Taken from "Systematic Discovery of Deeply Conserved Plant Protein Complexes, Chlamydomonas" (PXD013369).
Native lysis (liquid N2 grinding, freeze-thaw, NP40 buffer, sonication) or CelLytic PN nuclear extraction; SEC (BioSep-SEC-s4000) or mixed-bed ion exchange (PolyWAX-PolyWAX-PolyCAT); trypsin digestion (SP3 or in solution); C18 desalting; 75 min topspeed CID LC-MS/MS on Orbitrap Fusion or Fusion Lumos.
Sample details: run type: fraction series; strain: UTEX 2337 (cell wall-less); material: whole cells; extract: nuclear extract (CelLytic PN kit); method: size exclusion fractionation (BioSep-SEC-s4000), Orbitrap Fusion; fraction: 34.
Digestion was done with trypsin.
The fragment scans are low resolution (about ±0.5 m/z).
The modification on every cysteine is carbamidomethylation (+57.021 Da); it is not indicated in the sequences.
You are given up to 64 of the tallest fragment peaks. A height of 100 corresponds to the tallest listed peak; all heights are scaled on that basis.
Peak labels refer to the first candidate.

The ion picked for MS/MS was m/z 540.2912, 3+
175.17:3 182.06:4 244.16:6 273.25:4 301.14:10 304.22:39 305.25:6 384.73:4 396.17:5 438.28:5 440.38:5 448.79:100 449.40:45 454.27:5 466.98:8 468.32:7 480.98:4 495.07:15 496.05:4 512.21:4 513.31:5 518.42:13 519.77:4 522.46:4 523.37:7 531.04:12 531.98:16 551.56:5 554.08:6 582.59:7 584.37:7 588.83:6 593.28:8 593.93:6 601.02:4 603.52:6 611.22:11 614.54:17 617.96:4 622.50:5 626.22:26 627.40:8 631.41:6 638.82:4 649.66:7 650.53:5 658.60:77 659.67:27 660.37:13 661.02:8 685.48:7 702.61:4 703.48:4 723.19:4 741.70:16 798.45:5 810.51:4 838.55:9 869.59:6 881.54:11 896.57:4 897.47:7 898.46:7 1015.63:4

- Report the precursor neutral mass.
  1617.852 Da, obtained as 3 × (m/z − 1.00728).

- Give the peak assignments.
  * 175.17 = y1
* 304.22 = y2
* 631.41 = y5
* 554.08 = y10^2+
* 603.52 = y11^2+
* 660.37 = y12^2+
* 741.70 = y13^2+
* 301.14 = b2
* 513.31 = b4
* 584.37 = b5
* 551.56 = b10^2+
* 601.02 = b11^2+
* 658.60 = b12^2+
* 273.25 = a2
* 518.42 = y4 or y9^2+

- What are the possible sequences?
  HYLVAPIGHLVDER
How sure: almost certain, 99%

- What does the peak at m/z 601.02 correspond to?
  Identity of m/z 601.02: b11^2+ - the first 11 residues (HYLVAPIGHLV), charge 2+.

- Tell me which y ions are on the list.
  y1, y2, y5, y10, y11, y12 and y13.